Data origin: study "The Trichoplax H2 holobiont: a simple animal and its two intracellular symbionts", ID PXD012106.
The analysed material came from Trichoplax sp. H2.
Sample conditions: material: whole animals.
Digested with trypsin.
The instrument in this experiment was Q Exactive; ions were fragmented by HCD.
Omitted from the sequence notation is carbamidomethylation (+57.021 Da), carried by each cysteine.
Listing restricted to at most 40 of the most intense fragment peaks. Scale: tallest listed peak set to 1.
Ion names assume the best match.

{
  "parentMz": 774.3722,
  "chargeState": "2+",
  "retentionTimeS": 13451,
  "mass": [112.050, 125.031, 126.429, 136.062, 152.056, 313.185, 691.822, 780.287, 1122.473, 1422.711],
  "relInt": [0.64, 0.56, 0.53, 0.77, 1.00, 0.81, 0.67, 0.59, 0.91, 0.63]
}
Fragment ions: 1122.473 = y11, 313.185 = b4
Peptide candidates:
- VAAALPGM[Oxidation]ESAQDSGK (prob. 0.60)